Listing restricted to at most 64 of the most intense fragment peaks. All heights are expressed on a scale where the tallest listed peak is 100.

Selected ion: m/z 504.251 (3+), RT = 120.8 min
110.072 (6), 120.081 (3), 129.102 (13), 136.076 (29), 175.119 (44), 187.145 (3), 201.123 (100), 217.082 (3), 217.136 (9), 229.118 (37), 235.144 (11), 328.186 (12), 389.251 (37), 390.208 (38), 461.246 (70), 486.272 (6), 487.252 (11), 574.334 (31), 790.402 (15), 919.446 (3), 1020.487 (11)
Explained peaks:
* 175.12 = y1
* 390.21 = y3
* 461.25 = y4
* 574.33 = y5
* 790.40 = y7
* 919.45 = y8
* 1020.49 = y9
* 229.12 = b2
* 328.19 = b3
* 201.12 = a2
* 217.08 = int ES
* 136.08 = immonium Y
Match: DIVYTESELASQR, 99%
Modified residues: none
Molecular formula: C64H103N17O25
Monoisotopic mass: 1509.7311 Da
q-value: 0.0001
Protein: AMP nucleosidase (PP_3662, Q88GQ6)
Protein positions: 109-121
Protein's organism: Pseudomonas putida
Observed mass: 1509.731 Da
Residues whose order the peaks leave open: D1-I2, S7-E8, S11-Q12

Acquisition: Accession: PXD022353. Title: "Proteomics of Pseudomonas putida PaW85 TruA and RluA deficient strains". Sample from Pseudomonas putida KT2440. Experimental condition: strain: PaW85 (KT2440 isogenic); material: whole cells; genotype: truA deletion; medium: M9 glucose + casamino acids; time: mid-log phase. Digest: trypsin. The peptides were measured on LTQ Orbitrap XL.